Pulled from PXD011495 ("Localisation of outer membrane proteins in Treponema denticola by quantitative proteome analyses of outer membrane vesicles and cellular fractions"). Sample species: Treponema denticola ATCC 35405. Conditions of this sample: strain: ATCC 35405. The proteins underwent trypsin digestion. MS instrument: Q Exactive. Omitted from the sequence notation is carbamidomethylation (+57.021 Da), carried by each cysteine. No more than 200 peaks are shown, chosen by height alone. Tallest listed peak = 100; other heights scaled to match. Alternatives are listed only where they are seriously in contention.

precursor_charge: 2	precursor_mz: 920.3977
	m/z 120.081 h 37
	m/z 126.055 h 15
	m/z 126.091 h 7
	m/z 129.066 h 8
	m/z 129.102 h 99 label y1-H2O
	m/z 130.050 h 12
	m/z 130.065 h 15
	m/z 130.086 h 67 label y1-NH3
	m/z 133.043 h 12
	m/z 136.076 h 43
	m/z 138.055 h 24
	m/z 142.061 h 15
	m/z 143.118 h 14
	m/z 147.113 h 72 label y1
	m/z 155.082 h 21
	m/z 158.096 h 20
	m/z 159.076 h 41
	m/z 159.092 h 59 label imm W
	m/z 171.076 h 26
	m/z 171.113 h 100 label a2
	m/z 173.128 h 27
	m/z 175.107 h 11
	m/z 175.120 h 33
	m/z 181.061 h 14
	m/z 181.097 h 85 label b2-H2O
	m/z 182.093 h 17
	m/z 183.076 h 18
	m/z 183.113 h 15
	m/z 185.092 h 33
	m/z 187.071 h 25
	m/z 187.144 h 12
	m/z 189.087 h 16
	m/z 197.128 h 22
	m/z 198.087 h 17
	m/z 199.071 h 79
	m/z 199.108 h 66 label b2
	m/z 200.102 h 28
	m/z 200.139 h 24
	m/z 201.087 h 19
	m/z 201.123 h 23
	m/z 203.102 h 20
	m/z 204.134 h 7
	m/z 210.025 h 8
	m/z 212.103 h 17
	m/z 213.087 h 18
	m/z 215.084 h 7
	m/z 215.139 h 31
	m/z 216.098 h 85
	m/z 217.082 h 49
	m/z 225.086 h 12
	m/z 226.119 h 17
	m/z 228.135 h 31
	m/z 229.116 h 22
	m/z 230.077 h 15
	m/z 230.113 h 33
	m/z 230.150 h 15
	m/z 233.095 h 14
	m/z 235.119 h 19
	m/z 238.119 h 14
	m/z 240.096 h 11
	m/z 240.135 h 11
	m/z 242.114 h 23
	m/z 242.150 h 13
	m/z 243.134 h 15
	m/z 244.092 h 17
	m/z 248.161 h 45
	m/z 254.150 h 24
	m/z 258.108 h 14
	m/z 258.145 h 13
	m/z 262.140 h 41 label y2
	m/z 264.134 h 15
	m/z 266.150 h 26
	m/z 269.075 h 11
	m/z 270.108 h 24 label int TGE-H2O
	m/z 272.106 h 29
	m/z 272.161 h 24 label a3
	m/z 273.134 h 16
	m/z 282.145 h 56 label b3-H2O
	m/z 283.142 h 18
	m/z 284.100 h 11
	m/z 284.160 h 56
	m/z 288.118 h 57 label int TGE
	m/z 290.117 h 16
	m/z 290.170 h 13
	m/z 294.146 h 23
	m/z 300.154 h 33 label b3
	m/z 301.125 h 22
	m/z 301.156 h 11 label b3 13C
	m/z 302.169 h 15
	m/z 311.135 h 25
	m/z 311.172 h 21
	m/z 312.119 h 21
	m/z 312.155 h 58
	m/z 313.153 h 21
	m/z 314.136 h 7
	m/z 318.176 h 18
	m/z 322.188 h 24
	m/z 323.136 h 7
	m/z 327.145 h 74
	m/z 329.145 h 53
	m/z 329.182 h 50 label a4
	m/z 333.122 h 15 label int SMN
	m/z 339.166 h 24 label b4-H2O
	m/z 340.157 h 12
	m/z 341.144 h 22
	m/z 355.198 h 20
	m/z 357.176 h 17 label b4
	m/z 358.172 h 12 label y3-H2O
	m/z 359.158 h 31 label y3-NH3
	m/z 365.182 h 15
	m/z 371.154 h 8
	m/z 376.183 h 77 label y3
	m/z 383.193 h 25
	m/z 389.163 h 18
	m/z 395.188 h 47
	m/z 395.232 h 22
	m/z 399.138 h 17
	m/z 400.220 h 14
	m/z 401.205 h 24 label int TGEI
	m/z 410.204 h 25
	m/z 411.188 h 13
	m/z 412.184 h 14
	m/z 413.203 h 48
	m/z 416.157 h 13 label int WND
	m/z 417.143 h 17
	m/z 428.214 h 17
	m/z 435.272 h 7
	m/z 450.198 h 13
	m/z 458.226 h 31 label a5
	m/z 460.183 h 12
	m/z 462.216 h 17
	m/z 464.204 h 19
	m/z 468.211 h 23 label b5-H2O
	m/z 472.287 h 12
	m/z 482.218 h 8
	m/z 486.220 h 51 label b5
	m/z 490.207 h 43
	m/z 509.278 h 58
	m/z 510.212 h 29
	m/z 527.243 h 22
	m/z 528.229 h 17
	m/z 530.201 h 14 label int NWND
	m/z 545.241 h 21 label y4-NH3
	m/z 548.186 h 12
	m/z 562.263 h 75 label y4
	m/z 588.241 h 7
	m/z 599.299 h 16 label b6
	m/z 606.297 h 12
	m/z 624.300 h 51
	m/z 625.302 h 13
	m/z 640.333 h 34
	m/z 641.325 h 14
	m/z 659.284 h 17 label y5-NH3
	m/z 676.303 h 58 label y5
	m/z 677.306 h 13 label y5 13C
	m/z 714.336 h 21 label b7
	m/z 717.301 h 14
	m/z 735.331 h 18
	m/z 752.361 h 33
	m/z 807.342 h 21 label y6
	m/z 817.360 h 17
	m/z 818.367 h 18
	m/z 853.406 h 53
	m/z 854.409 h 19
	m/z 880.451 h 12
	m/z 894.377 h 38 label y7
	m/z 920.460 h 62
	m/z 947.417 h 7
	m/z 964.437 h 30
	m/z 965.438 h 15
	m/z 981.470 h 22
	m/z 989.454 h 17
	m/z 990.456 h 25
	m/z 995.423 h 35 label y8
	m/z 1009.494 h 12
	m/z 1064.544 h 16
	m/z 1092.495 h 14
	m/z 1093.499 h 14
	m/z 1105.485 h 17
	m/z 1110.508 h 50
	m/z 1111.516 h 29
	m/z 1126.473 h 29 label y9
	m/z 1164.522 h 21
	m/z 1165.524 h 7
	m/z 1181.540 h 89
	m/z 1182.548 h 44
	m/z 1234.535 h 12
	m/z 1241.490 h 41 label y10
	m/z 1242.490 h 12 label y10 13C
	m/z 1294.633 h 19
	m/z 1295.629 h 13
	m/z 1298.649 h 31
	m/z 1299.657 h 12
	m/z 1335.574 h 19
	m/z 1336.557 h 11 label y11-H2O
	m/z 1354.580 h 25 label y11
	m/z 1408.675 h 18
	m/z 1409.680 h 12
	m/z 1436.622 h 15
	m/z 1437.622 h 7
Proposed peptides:
1. PTTGEIDMTSMNWNDK: 99%
Molecular formula: C76H118N20O29S2; Error: -0.4 ppm; Matched intensity: 31%; Protein: Galactose/glucose-binding lipoprotein (mglB, Q73KK1); Protein positions: 50-65; Precursor neutral mass: 1838.781 Da; Specificity: one end was not made by the enzyme; Residues the ladder does not order: P1-T2